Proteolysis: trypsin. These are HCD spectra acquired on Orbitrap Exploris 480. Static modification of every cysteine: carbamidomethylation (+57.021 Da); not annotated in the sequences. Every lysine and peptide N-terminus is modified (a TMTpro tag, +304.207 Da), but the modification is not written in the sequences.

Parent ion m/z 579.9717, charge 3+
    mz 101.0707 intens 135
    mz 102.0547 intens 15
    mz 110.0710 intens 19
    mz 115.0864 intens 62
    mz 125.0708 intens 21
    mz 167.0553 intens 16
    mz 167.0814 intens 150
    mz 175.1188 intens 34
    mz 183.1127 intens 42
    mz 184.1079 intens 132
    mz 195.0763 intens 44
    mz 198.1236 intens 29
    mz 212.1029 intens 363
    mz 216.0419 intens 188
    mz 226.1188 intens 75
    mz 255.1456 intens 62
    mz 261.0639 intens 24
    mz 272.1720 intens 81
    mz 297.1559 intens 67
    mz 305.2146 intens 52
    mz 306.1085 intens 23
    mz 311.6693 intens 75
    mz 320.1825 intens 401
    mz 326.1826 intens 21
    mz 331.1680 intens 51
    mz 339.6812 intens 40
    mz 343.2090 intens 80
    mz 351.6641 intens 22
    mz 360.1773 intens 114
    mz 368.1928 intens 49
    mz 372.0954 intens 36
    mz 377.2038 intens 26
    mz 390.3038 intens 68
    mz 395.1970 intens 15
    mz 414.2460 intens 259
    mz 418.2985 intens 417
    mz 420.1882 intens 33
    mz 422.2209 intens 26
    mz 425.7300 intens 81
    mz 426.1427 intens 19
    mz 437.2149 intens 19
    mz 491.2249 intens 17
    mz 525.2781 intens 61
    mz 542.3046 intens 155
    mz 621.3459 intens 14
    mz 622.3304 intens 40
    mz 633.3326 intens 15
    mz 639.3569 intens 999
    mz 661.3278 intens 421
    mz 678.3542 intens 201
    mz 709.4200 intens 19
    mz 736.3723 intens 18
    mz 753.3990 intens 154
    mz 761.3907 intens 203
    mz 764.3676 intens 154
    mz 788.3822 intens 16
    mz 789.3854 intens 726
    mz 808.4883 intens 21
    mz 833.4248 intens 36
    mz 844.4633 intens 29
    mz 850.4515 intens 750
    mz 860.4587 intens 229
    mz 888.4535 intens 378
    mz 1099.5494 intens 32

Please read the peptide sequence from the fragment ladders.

With a charge of 3+, the precursor at m/z 579.9717 amounts to 1736.893 Da as a neutral molecule.

Beginning at water plus a proton (19.018), read the y ions from the C-terminus:
y1 175.1188: +156.1010 = R
y2 272.1720: +97.0532 = P
y3 343.2090: +71.0370 = A
y4 414.2460: +71.0370 = A
y5 542.3046: +128.0586 = Q
y6 639.3569: +97.0523 = P
y7 753.3990: +114.0421 = N
y8 850.4515: +97.0525 = P
Subtracting the last y ion from MH+: 887.45 = a stretch of undetermined residues

b ions: N-terminus first, starting mass one proton (1.007):
b1 418.2985: +417.2912 = L/I with the terminal +304.21
b2 661.3278: +243.0293 = Y(+79.97)
b3 789.3854: +128.0576 = Q
b4 888.4535: +99.0681 = V
b6 1099.5494: +211.0959 = perhaps N + P (order unknown)

For the matched peptide, LY(ph)QVPNPQAAPR, the calculated mass is 1736.894 Da. The mass differences alone cannot distinguish L from I.

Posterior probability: 0.99
What each peak is: 101.0707 (Q immonium), 175.1188 (y1+), 184.1079 (internal PN-CO), 198.1236 (internal PQ-CO), 212.1029 (internal PN), 216.0419 (Y(ph) immonium), 226.1188 (internal PQ), 255.1456 (y2-NH3+), 272.1720 (y2+), 297.1559 (internal PQA), 305.2146 (intact tag), 311.6693 (y6-NH3++), 320.1825 (y6++), 326.1826 (y3-NH3+), 343.2090 (y3+), 368.1928 (internal PQAA), 372.0954 (internal Y(ph)Q), 377.2038 (y7++), 390.3038 (a1+), 414.2460 (y4+), 418.2985 (b1+), 425.7300 (y8++), 437.2149 (internal PNPQ), 525.2781 (y5-NH3+), 542.3046 (y5+), 622.3304 (y6-NH3+), 633.3326 (a2+), 639.3569 (y6+), 661.3278 (b2+), 736.3723 (y7-NH3+), 753.3990 (y7+), 761.3907 (a3+), 789.3854 (b3+), 833.4248 (y8-NH3+), 850.4515 (y8+), 860.4587 (a4+), 888.4535 (b4+), 1099.5494 (b6+)